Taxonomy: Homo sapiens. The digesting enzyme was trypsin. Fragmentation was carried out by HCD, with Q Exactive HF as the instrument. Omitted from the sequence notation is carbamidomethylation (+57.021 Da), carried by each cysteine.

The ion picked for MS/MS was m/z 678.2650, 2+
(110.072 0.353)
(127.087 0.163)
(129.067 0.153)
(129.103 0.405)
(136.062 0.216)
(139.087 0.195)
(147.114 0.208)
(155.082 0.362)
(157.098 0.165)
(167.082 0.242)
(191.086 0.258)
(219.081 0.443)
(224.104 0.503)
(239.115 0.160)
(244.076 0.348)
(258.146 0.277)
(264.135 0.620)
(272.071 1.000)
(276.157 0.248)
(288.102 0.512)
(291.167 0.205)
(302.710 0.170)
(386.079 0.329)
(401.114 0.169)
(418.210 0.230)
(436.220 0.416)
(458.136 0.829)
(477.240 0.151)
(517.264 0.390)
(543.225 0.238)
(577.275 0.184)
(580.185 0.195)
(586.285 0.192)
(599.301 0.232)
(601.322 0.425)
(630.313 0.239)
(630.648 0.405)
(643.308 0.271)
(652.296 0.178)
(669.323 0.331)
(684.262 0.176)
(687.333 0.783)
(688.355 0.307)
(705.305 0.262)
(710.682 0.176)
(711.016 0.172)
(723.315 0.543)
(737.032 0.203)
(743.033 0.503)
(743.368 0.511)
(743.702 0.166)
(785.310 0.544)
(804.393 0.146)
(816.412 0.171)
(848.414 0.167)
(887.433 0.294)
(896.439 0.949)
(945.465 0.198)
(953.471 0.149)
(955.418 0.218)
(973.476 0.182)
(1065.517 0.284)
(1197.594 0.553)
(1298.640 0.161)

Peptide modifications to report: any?
Yes, record cyclisation to pyroglutamate on the N-terminus and phosphorylation on S7.

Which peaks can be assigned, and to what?
y1 +K (147.114), y3 +GS (291.167), y5 +PE (517.264), y6 +S[Phospho] (684.262), y7 +T (785.310), y9 +GI (955.418), b2 +[Gln->pyro-Glu]-QC (272.071), b3 +E (401.114), b4 +G (458.136), y1-H2O (129.103), y6-H3PO4 (586.285), y7-H3PO4 (687.333), a2 (244.076)

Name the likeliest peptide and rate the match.
[Gln->pyro-Glu]-QCEGITS[Phospho]PEGSK
Probability: 0.99

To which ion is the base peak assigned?
m/z 272.071 is identified as b2, representing the first 2 residues (QC), charge 1+.

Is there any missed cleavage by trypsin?
Zero.

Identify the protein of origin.
Protein phosphatase methylesterase 1 (PPME1, Q9Y570), residues 237 to 248.